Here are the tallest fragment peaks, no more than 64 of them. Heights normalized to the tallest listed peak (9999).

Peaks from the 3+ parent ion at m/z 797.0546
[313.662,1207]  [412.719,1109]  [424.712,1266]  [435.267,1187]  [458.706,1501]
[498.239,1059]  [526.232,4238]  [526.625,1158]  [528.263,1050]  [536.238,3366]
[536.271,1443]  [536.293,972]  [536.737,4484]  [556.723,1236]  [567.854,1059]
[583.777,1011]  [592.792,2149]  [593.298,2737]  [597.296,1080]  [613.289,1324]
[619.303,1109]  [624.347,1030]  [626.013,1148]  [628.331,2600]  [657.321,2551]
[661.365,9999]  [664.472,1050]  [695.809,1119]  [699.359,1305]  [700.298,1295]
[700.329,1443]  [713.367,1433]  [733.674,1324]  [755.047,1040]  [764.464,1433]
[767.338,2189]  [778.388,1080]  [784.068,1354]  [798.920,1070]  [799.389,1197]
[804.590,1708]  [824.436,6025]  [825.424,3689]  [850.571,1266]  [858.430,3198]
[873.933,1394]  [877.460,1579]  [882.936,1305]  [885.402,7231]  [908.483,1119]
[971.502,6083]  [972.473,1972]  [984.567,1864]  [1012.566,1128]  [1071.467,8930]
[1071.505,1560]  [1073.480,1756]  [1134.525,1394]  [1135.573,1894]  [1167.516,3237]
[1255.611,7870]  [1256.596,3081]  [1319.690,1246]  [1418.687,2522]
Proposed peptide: [+57.0215]-EPM[+15.9949]IGVNQELAYFYPELFR
Certainty: 0.20
Other candidates: EPM[+15.9949]IGVNQE[+57.0215]LAYFYPELFR (prob. 0.10); E[+57.0215]PM[+15.9949]IGVNQELAYFYPELFR (prob. 0.05)
Neutral mass: 2388.142 Da
Interpreted peaks, taking the likeliest candidate: 435.267 -> y3 +LFR | 661.365 -> y5 +PE | 824.436 -> y6 +Y | 412.719 -> y6(2+) | 971.502 -> y7 +F | 700.329 -> b6 | 1071.467 -> b9 +NQE | 1255.611 -> b11 +LA | 1418.687 -> b12 +Y | 526.232 -> b4-H2O | 1167.516 -> b10-NH3

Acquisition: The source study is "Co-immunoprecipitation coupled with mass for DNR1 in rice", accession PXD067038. The sample is from Oryza sativa. The study seeks protein interactors of DNR1, a rice factor regulating nitrogen use efficiency. DNR1-Flag was immunoprecipitated from transgenic rice lines and co-purified proteins were identified by mass spectrometry. Recorded for this sample: strain: Zhonghua 11; genotype: pAct::DNR1-Flag transgenic; treatment: anti-Flag co-immunoprecipitation of DNR1-Flag; extract: anti-Flag immunoprecipitate, gel band. Proteins were proteolysed with trypsin. Data were collected with CID fragmentation on autoflex.